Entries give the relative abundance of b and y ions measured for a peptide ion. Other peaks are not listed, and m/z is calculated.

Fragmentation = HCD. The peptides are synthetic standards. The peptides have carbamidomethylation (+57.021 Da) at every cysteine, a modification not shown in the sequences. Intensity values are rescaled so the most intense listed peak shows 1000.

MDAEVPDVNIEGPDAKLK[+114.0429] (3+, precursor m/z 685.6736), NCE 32
247.075[390] (b(2))
261.156[240] (y(1))
318.112[270] (b(3))
374.240[200] (y(2))
393.229[300] (y(6)++)
421.740[110] (y(7)++)
447.154[400] (b(4))
502.335[250] (y(3))
546.223[290] (b(5))
573.372[370] (y(4))
688.399[150] (y(5))
755.399[280] (y(13)++)
758.303[140] (b(7))
785.452[520] (y(6))
804.933[50] (y(14)++)
842.473[1000] (y(7))
857.371[100] (b(8))
971.516[530] (y(8))
1084.600[130] (y(9))
1198.643[140] (y(10))
1509.791[80] (y(13))

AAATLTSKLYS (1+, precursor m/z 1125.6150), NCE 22
315.166[10] (b(4))
428.250[70] (b(5))
510.292[110] (y(4))
529.298[110] (b(6))
597.324[100] (y(5))
616.330[70] (b(7))
698.372[80] (y(6))
744.425[330] (b(8))
811.456[20] (y(7))
857.509[1000] (b(9))
912.504[30] (y(8))
983.541[20] (y(9))
1020.572[970] (b(10))

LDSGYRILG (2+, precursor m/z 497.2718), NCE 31
189.123[70] (y(2))
229.118[400] (b(2))
316.150[50] (b(3))
346.672[40] (b(6)++)
403.214[30] (b(7)++)
458.309[60] (y(4))
621.372[100] (y(5))
678.393[210] (y(6))
692.336[100] (b(6))
765.425[1000] (y(7))
805.420[120] (b(7))
880.452[520] (y(8))

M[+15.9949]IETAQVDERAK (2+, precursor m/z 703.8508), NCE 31
147.113[70] (y(1))
218.150[40] (y(2))
261.127[660] (b(2))
374.251[150] (y(3))
390.169[700] (b(3))
423.227[20] (y(7)++)
458.746[30] (y(8)++)
491.217[190] (b(4))
503.294[590] (y(4))
509.270[120] (y(9)++)
562.254[90] (b(5))
573.791[330] (y(10)++)
595.280[30] (b(10)++)
618.321[470] (y(5))
630.333[80] (y(11)++)
630.798[60] (b(11)++)
690.313[60] (b(6))
717.389[460] (y(6))
789.381[70] (b(7))
845.448[580] (y(7))
904.408[40] (b(8))
916.485[650] (y(8))
1017.532[950] (y(9))
1146.575[1000] (y(10))
1189.552[30] (b(10))
1259.659[80] (y(11))